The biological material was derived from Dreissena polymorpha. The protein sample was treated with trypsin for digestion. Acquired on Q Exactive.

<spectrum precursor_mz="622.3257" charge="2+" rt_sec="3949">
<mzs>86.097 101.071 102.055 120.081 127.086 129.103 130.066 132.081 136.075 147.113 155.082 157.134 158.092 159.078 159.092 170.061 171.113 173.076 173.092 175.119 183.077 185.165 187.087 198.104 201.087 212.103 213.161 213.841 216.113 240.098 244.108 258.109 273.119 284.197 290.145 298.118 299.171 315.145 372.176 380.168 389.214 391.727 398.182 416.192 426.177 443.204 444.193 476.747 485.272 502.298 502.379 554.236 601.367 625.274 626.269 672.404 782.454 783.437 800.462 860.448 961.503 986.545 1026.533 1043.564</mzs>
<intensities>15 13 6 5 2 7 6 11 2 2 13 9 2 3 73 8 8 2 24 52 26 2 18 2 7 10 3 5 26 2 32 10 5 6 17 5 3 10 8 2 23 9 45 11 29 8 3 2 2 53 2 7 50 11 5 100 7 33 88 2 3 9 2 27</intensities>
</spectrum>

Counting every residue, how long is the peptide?
It contains 11 residues.

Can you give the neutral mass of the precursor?
1242.637 Da, which is the difference m/z − 1.00728 multiplied by 2.

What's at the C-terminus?
It is arginine (R).

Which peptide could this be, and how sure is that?
EAGWQAVLVDR
Chance of being right: 0.99

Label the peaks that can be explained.
imm. L/I	86.097
imm. Q	101.071
a1	102.055
y1-17	158.092
imm. W	159.092
int AV	171.113
a2	173.092
y1	175.119
b2-18	183.077
int VL-28	185.165
b2	201.087
int VL	213.161
int GW-28	216.113
b3-18	240.098
int GW	244.108
b3	258.109
y2-17	273.119
int AVL	284.197
y2	290.145
int QAV	299.171
int WQ	315.145
y3	389.214
y7-18^2+	391.727
b4-18	426.177
int AGWQ	443.204
y4-17	485.272
y4	502.298
b5-18	554.236
y5	601.367
b6-18	625.274
y6	672.404
y7-18	782.454
y7-17	783.437
y7	800.462
y8	986.545
y9-17	1026.533
y9	1043.564

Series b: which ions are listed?
b2 and b3.

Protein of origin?
Enolase-phosphatase E1 (DPMN_088339, A0A9D4QWB2), residues 237 to 247.